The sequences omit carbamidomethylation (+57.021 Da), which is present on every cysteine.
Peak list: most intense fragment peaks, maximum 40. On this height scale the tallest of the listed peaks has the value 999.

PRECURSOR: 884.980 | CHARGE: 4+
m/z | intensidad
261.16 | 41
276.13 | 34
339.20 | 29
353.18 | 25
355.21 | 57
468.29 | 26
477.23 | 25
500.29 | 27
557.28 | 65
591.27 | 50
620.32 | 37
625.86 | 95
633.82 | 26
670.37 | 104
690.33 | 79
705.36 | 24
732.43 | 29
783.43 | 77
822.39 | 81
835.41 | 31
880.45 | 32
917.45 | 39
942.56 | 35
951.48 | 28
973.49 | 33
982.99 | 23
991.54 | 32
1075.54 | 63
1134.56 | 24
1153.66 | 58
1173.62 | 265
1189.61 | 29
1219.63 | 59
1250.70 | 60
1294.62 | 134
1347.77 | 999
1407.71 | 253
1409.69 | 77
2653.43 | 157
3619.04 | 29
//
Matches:
1) WHVTGPGGLEM[Oxidation]LIPSVCLIIPPPNPLSISLANK | favoured, 80%
2) WHVTGP[Oxidation]GGLEMLIPSVCLIIPPPNPLSISLANK | outside chance, 5%
3) something unlisted | outside chance, 15%
Too few site-determining ions to place the modification firmly.
Protein: Desmoplakin-A (dspa, A0A8M2BID5)
Observed mass: 3535.891 Da
Peak labels for the first candidate:
  261.16 y2
  732.43 y7
  942.56 y9
  1153.66 y11
  1250.70 y12
  625.86 y12 2+
  1347.77 y13
  591.27 b11 2+
  1294.62 b12
  1407.71 b13
  973.49 b18-H2O 2+
  500.29 int(CLII)
  557.28 int(PSVCL)

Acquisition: The material is from Danio rerio. Conditions of this sample: material: regenerating mandible tissue. The digesting enzyme was trypsin. The measurements were made on Q Exactive HF. Charge deconvolution was applied to those fragments whose charge was readable.